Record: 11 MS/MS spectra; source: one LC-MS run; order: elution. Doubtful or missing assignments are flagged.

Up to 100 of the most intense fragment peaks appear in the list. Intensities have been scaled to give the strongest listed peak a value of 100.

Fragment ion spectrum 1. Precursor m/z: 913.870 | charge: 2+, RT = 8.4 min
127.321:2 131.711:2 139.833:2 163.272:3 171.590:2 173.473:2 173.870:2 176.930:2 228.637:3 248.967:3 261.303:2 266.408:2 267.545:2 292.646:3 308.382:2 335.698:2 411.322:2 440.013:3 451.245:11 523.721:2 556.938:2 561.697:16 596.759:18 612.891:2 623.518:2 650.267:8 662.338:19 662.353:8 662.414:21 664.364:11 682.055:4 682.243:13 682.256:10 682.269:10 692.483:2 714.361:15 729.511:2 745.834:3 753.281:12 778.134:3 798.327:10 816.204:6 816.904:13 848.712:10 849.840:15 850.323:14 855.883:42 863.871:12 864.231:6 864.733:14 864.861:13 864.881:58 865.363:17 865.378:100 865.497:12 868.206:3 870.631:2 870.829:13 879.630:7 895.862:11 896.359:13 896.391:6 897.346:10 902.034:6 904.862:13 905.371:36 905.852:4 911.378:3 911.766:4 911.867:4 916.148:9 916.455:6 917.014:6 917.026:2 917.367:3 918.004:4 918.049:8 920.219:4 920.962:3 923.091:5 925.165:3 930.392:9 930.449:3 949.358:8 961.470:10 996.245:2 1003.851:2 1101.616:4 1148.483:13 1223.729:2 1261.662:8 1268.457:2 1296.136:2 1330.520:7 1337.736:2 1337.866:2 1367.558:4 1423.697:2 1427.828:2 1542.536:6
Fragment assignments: precursor-H3PO4++ M+1 at 865.378, precursor-H3PO4++ at 864.881, precursor-H2O++ at 904.862, b8 at 897.346, b5 at 682.256, y8 at 930.392, y6 at 662.353, y14 at 1542.536
Candidates, best first:
1. KRDS[Phospho]DAGSST[Phospho]PTTSTR, 40%
2. KRDS[Phospho]DAGSS[Phospho]TPTTSTR, 30%
3. KRDS[Phospho]DAGSSTPTTS[Phospho]TR, 10%

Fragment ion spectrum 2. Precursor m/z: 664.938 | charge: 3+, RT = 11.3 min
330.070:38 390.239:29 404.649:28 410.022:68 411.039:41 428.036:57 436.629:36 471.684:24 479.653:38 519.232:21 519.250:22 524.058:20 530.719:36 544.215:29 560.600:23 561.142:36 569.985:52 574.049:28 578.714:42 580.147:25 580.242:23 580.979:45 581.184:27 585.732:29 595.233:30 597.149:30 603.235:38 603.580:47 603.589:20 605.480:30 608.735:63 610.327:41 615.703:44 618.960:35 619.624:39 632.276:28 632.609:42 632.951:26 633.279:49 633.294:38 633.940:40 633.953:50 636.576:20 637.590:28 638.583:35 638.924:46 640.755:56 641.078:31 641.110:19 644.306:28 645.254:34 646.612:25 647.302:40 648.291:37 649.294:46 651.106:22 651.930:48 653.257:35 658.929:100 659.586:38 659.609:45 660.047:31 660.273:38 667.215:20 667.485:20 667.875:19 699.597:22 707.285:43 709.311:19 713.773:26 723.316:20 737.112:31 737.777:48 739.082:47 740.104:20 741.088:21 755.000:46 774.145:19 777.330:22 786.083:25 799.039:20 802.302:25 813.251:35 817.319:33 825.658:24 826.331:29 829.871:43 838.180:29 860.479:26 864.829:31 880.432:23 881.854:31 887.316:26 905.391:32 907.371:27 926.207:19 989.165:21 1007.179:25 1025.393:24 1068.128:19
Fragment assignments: precursor-H2O+++ at 658.929, b9++ at 608.735, b11++ at 737.777, precursor-H3PO4+++ M+1 at 632.609, y5 at 648.291, y12-NH3++ at 817.319, b8++ at 544.215, precursor-H3PO4+++ at 632.276, b12++ at 802.302, y6 at 777.330, y4 at 519.250
Candidates, best first:
1. ADRESRY[Phospho]EEEEEQSR, 90%
Mods: phosphorylation on Y7
Molecular formula: C75H118N25O37P
Explained intensity: 14%
Species: Homo sapiens

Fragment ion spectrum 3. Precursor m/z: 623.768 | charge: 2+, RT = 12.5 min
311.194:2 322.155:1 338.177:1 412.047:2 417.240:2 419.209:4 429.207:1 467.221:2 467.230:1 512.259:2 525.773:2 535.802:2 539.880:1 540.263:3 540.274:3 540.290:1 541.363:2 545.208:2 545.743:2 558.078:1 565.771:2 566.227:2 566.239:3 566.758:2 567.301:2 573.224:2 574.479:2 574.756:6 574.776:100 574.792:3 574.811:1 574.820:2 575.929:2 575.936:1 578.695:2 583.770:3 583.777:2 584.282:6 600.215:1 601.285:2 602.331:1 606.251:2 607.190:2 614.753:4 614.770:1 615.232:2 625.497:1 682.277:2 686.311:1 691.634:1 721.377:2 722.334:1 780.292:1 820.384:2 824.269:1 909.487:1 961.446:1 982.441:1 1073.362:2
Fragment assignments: precursor-H3PO4++ at 574.776, precursor-H2O++ at 614.753, y6++ at 419.209, y9++ at 540.263, y3 at 467.221, precursor-NH3++ at 615.232, b6-H3PO4 at 567.301, y6-NH3 at 820.384, y2 at 338.177, b7 at 780.292
Candidates, best first:
1. S[Phospho]GGQVRDEYR, 98%
Mods: phosphorylation on S1
Molecular formula: C47H76N17O21P
Explained intensity: 57%
Species: Homo sapiens

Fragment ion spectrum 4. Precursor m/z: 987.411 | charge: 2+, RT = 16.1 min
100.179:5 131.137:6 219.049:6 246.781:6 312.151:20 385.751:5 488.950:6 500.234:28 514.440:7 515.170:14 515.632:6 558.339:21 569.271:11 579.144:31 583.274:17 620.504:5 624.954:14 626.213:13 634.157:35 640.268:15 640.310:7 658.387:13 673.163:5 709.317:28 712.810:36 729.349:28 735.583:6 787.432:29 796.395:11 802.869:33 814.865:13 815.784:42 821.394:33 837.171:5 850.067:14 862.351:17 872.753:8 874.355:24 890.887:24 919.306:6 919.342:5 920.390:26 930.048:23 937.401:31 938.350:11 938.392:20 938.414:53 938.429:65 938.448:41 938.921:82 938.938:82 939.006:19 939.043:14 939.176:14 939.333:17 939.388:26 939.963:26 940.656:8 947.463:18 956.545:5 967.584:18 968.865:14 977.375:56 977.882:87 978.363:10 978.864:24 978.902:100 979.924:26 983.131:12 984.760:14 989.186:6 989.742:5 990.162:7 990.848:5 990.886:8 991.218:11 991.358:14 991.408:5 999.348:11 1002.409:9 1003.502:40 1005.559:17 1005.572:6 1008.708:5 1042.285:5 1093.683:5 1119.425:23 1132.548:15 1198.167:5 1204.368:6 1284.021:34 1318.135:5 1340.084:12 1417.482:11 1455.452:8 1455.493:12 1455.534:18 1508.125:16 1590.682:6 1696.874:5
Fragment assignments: precursor-NH3++ at 978.902, precursor-H3PO4++ M+1 at 938.938, precursor-H3PO4++ at 938.429, y9 at 1003.502, y7 at 787.432, y13-H3PO4++ at 709.317, y10 at 1132.548, y6 at 658.387, b5 at 626.213, y14++ at 814.865, b12 at 1417.482
Candidates, best first:
1. SEEIS[Phospho]ESESEETNAPKK, 55%
2. S[Phospho]EEISESESEETNAPKK, 30%
3. SEEISES[Phospho]ESEETNAPKK, 10%
Species: Homo sapiens

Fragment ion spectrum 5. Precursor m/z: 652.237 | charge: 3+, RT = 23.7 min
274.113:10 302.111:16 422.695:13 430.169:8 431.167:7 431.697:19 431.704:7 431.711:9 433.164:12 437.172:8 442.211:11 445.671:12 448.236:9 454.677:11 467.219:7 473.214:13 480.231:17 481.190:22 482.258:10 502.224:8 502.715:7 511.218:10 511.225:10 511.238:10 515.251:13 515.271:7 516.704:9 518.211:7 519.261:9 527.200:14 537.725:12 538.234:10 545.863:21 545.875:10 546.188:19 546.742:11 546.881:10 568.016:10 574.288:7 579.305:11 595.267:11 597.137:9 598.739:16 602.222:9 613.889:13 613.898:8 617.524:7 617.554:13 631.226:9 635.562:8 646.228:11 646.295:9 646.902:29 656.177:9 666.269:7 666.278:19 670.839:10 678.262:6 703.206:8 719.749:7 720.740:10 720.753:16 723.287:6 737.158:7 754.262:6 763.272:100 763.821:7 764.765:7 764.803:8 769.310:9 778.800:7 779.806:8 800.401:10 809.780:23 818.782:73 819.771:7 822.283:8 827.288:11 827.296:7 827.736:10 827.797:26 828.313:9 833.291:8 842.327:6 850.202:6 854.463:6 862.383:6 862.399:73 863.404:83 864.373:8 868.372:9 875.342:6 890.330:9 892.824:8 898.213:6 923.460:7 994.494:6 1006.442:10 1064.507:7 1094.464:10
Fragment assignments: y10++ at 763.272, y11-NH3++ at 818.782, b2 at 302.111, y4 at 515.251, y12+++ at 613.889, precursor-H2O+++ at 646.228, b9++ at 720.740, y7++ at 516.704, b11++ at 833.291, b3 at 430.169, internal SYY[Phospho]Y[Phospho] at 737.158, y9++ at 719.749, y11++ at 827.296, y10-H2O++ at 754.262
Candidates, best first:
1. DWQSYY[Phospho]Y[Phospho]HHPQDR, 45%
2. DWQSY[Phospho]YY[Phospho]HHPQDR, 45%
Species: Homo sapiens

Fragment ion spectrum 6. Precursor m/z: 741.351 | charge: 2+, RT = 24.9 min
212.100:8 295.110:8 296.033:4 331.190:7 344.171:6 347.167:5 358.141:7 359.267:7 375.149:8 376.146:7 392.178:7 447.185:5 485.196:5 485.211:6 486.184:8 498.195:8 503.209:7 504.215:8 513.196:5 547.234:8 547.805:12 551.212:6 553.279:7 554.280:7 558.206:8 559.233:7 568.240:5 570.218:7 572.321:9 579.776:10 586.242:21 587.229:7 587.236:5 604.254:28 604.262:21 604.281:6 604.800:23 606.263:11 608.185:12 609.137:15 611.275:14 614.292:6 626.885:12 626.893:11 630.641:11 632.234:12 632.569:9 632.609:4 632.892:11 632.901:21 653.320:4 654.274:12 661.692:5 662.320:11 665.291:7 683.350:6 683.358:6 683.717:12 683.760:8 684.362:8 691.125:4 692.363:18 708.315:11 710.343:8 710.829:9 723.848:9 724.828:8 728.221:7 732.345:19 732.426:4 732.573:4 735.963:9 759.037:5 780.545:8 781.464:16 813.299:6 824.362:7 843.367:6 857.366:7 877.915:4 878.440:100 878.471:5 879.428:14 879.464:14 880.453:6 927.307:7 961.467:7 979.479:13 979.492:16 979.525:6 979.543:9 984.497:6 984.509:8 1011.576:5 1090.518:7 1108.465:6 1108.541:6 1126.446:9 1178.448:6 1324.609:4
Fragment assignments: y8 at 878.440, b6 at 604.254, y11++ at 604.800, b6-H2O at 586.242, precursor-H2O++ at 732.345, precursor-H3PO4++ at 692.363, y9 at 979.492, y5 at 611.275, y12++ at 662.320, y4 at 498.195, y6 at 710.343, b4 at 375.149, b5-NH3 at 486.184, y9-H2O at 961.467, b6-NH3 at 587.229, b5 at 503.209, y10++ at 554.280, y10-NH3 at 1090.518, b10 at 984.497, b5-H2O at 485.196, y12-H2O++ at 653.320
Candidates, best first:
1. GTDTQTPAVLS[Phospho]PSK, 85%
2. GTDTQTPAVLSPS[Phospho]K, 15%
Mods: phosphorylation on S11
Molecular formula: C59H101N16O26P
Explained intensity: 34%
Species: Homo sapiens

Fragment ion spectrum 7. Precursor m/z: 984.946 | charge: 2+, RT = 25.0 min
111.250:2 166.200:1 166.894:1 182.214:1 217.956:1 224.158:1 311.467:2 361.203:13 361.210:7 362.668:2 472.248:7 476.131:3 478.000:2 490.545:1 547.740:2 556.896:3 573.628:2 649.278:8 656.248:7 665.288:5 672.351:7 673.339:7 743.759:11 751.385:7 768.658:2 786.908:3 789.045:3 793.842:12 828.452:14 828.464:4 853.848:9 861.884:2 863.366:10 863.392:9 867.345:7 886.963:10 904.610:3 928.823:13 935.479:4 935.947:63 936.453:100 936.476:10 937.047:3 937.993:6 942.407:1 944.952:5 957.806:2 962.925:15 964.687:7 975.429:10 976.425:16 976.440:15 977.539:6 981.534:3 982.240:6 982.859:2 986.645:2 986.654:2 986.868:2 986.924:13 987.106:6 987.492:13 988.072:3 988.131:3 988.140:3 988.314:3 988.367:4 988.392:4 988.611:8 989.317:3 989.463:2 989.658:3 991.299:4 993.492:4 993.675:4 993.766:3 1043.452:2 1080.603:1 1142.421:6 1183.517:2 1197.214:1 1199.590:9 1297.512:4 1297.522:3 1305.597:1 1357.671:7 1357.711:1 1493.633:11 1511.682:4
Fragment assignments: precursor-H3PO4++ M+1 at 936.453, precursor-H3PO4++ at 935.947, precursor-NH3++ at 976.425, y7 at 828.452, b13 at 1493.633, b15-NH3++ at 853.848, b11++ at 649.278, y3 at 361.210, y6 at 672.351, y8++ at 472.248, b11 at 1297.522, b10-H3PO4 at 1043.452
Candidates, best first:
1. VGMVETNS[Phospho]QDRPVDDVK, 60%
2. VGMVET[Phospho]NSQDRPVDDVK, 25%
Species: Homo sapiens

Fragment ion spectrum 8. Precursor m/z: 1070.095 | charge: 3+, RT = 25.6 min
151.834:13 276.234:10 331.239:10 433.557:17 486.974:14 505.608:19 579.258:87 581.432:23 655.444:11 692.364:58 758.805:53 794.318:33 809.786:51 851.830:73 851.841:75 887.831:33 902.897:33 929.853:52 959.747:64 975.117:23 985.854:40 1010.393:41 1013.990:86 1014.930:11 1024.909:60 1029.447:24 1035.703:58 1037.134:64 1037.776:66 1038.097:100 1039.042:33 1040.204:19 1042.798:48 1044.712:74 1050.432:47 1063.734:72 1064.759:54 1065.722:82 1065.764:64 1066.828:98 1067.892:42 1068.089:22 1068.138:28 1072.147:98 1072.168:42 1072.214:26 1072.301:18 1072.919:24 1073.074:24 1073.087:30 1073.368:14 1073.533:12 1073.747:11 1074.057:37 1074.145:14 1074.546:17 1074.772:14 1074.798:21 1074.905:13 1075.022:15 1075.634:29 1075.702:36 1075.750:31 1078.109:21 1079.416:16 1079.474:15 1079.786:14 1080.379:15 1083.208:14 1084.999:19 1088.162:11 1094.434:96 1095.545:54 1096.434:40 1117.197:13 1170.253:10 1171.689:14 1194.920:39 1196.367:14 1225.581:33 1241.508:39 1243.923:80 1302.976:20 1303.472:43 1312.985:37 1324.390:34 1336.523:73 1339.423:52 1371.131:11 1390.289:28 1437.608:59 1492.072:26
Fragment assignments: y10++ at 579.258, y15++ at 851.830, y13++ at 758.805, b21-NH3++ at 1303.472, y14++ at 794.318, y19-NH3++ at 1072.919, b8-H2O at 1029.447, b21-H2O++ at 1302.976
Candidates, best first:
1. KVVDY[Phospho]SQFQESDDADEDY[Phospho]GRDSGPPTK, 45%
2. KVVDYSQFQES[Phospho]DDADEDY[Phospho]GRDSGPPTK, 10%

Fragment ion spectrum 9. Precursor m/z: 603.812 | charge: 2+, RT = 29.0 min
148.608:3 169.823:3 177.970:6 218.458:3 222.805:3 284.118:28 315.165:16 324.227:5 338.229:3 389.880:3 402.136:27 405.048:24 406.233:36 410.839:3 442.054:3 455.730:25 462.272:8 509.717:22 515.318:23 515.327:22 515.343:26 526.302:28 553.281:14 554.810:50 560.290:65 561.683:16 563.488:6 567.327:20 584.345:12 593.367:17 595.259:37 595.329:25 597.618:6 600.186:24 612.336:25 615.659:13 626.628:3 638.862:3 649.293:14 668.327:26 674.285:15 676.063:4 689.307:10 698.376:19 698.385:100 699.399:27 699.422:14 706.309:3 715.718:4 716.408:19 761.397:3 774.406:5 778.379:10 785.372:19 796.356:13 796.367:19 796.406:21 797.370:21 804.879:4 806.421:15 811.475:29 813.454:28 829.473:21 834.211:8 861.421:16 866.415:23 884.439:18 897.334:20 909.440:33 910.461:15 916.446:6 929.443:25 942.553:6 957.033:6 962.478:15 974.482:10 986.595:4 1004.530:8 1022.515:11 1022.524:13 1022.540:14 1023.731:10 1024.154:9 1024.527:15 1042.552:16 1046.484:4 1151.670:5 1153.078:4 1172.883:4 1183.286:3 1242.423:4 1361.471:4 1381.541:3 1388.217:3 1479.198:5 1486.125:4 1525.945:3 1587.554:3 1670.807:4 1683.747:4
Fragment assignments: y7-H3PO4 at 698.385, y10++ at 560.290, y8-H3PO4++ at 406.233, y8 at 909.440, y5 at 515.318, b6-H2O at 674.285, y9 at 1022.524, y7 at 796.356, internal PLL at 324.227
Candidates, best first:
1. SPLLNS[Phospho]PTVAK, 99%
Mods: phosphorylation on S6
Molecular formula: C50H88N13O19P
Explained intensity: 20%
Species: Homo sapiens

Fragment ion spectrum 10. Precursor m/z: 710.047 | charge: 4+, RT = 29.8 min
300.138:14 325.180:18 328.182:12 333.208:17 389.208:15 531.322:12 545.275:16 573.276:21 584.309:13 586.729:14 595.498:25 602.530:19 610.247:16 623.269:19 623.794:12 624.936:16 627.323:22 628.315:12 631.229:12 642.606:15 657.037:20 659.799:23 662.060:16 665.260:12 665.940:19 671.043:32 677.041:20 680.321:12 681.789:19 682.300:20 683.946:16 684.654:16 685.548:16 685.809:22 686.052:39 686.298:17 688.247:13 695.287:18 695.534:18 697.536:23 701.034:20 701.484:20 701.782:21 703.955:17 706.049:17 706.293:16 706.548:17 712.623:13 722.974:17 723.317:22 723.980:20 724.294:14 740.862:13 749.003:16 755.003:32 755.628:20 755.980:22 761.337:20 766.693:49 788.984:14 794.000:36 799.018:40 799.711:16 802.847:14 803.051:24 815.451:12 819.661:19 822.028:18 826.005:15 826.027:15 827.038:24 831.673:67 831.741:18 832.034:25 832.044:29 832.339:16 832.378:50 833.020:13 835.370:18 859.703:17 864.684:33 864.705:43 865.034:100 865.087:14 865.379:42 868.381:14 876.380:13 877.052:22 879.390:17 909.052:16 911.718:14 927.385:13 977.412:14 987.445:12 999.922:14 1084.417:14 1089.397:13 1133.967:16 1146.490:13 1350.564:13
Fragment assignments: y21+++ M+1 at 865.034, y20+++ at 831.673, y21+++ at 864.705, b5 at 573.276, y18+++ at 755.628, precursor-H3PO4++++ at 685.548, a5 at 545.275, y9++ at 586.729, y16-H3PO4++ at 977.412, b13-H3PO4++ at 740.862, y4 at 531.322, y8-H2O at 987.445
Candidates, best first:
1. NMVDLVNTHHLHS[Phospho]SS[Phospho]DDEDDRLK, 40%
2. NMVDLVNTHHLHSS[Phospho]S[Phospho]DDEDDRLK, 20%
3. NMVDLVNTHHLHS[Phospho]S[Phospho]SDDEDDRLK, 10%
4. NMVDLVNT[Phospho]HHLHSSS[Phospho]DDEDDRLK, 10%

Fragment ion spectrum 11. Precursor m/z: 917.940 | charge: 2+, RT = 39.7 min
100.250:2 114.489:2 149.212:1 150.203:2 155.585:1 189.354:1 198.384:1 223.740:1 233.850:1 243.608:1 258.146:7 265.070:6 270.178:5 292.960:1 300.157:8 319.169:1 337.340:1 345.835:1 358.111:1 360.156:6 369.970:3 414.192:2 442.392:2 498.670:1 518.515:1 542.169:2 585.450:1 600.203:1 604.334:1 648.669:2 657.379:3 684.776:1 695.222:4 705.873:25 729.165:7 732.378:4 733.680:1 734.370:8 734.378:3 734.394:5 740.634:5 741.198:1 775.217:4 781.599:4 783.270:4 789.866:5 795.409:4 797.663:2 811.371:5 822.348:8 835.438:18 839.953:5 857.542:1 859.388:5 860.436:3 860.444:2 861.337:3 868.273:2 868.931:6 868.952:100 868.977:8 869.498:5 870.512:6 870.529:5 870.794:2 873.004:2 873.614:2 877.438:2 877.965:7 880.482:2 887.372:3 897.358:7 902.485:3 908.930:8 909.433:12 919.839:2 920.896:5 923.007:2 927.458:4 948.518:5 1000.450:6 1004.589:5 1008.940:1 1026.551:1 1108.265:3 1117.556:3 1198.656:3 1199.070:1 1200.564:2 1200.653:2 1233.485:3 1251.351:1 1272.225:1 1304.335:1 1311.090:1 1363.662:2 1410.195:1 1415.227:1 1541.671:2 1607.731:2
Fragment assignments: precursor-H3PO4++ at 868.952, y12++ at 705.873, y7 at 835.438, precursor-NH3++ at 909.433, precursor-H2O++ at 908.930, b3 at 258.146, b9 at 1000.450, y8 at 948.518, y10 at 1198.656, b8 at 887.372, b9-H3PO4 at 902.485, y6 at 734.378
Candidates, best first:
1. SAVS[Phospho]PDLHITPIYEGR, 85%
Mods: phosphorylation on S4
Molecular formula: C78H124N21O28P
Explained intensity: 43%
Species: Homo sapiens

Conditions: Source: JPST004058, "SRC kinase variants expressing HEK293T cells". Sample source (organism): Homo sapiens. Sample conditions: strain: HEK293T; material: cell lysate; extract: TiO2 phosphopeptide enrichment. Digested with trypsin.